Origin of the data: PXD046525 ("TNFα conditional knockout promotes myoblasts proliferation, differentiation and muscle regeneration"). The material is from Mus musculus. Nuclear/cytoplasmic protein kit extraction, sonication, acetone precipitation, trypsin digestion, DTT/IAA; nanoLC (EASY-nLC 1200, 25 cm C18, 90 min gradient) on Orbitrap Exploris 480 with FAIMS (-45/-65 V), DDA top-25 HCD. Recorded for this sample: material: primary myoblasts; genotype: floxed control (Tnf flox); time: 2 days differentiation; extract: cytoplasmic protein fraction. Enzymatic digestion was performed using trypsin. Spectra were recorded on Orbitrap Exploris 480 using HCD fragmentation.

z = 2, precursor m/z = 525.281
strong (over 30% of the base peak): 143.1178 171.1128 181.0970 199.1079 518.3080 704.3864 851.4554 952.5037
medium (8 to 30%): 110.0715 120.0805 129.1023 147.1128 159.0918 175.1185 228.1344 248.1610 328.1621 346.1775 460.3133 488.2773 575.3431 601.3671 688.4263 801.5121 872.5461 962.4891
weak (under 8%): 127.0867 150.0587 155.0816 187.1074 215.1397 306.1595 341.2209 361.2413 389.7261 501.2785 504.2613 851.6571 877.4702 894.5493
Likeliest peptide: PTFWPVFR (99%)
Formula: C54H72N12O10
Calculated monoisotopic mass: 1048.5494 Da
Intensity explained: 66%
Cleavages seen: 5 of 7
Neutral mass: 1048.547 Da
Order taken from the database: P5-F7
Assigned peaks: 518.3080 is y4; 851.4554 is y6; 952.5037 is y7; 704.3864 is y5; 171.1128 is a2; 199.1079 is b2; 181.0970 is b2-H2O; 120.0805 is imm. F; 328.1621 is b3-H2O; 175.1185 is y1; 346.1775 is b3; 159.0918 is imm. W; 501.2785 is y4-NH3